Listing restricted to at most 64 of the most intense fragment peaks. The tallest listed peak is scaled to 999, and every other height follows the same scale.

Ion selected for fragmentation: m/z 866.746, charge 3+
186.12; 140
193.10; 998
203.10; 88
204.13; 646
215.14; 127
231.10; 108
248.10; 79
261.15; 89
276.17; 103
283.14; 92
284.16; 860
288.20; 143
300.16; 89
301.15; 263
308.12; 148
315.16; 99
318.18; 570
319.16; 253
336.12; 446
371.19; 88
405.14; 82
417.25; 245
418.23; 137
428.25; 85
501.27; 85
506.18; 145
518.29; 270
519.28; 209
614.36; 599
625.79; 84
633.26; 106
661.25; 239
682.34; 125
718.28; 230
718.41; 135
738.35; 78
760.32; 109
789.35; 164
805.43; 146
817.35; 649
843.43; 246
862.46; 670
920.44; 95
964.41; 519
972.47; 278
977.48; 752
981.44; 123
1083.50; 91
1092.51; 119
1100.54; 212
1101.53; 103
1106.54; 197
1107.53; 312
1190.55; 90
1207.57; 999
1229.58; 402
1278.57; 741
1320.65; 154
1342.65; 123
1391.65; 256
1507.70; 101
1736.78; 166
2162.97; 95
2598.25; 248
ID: [+57.0215]-YDSTHGVFKGEITEDGSSLTVNGK
Match probability: 0.75
Measured neutral mass: 2597.216 Da
Peak annotations:
1207.57  y12
193.10  a1
977.48  y10
1278.57  b11
862.46  y9
817.35  b7
204.13  y2
318.18  y3
964.41  b8
336.12  b2
518.29  y5
301.15  y3-NH3
1391.65  b12
417.25  y4
661.25  b5
718.28  b6
1106.54  y11
1736.78  b15
789.35  a7
1320.65  y13
308.12  a2
805.43  y8
506.18  b4-H2O
186.12  y2-H2O
718.41  y7
215.14  internal IT
1092.51  b9
231.10  internal TE
633.26  a5
276.17  internal FK
315.16  internal KGE
1190.55  y12-NH3
300.16  internal GEI
203.10  internal TE-CO
428.25  internal KGEI
501.27  y5-NH3
405.14  b3-H2O
738.35  b13-NH3++

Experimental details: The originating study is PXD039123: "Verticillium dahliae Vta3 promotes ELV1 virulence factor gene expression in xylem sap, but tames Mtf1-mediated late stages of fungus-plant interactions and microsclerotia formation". Sample from Verticillium dahliae JR2. Sample details: strain: JR2; material: mycelium; medium: potato dextrose medium; time: 5 days growth; extract: GFP-Trap pull-down eluate. The protease here was trypsin. MS instrument: Q Exactive HF. Note that fragments of known charge are reported as if singly charged.